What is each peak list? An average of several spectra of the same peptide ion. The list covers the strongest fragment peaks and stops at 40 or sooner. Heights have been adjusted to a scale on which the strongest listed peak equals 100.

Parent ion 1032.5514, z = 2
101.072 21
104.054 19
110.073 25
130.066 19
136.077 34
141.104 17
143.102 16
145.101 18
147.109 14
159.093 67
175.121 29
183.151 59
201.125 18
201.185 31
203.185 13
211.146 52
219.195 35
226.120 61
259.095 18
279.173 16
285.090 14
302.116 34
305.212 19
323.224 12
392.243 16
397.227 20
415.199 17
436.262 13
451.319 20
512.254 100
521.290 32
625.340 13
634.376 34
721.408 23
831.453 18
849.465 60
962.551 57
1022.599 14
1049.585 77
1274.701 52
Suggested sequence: (itraq8)-SELSQLSPQPLWDIF
Certainty: near certain
Not ruled out: none close
Mods: an iTRAQ 8-plex tag on the N-terminus | Chemical formula: C89[13C]7H146N21[15N]O28 | Theoretical neutral mass: 2063.0882 Da | From protein: Cytosol non-specific dipeptidase (pepD, P15288) | Protein positions: 2-16
Fragment matches:
m/z 101.07: imm(Q)
m/z 159.09: imm(W)
m/z 279.17: y2
m/z 305.21: tag ion
m/z 392.24: b1
m/z 397.23: internal PLW
m/z 415.20: internal LWD
m/z 436.26: internal PQPL
m/z 512.25: internal PLWD
m/z 521.29: b2
m/z 625.34: internal PLWDI
m/z 634.38: b3
m/z 721.41: b4
m/z 831.45: b5-H2O
m/z 849.47: b5
m/z 962.55: b6
m/z 1049.59: b7
m/z 1274.70: b9

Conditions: The sample material stems from Escherichia coli. Dissociation method: HCD.